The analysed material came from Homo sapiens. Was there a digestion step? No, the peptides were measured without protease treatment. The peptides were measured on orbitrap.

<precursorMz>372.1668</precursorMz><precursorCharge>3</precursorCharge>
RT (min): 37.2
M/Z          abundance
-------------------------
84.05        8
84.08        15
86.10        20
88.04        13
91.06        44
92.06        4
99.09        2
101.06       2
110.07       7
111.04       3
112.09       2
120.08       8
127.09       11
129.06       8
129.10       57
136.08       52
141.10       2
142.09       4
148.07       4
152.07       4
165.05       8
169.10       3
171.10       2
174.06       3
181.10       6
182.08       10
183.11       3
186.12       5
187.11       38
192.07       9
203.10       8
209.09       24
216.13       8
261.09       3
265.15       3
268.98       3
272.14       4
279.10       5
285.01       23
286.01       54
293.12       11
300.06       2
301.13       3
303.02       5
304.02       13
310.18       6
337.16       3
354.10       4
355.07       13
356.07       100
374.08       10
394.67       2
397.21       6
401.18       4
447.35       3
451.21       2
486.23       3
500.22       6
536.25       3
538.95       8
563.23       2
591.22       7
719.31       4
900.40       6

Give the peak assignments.
- imm Y, 136.08
- a2+, 187.11
- imm K-NH3, 84.08
- a1+, 88.04
- y1+, 182.08
- imm E-H2O, 84.05
- y7+, 900.40
- y3+, 397.21
- y2+, 310.18
- y4+, 500.22
- b4+, 486.23
- imm R-NH3, 112.09

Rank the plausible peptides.
1) DVRDECSKY (very high)

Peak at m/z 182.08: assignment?
m/z: 182.08 | Ion: y1+ | Description: the last residue (Y), charge 1+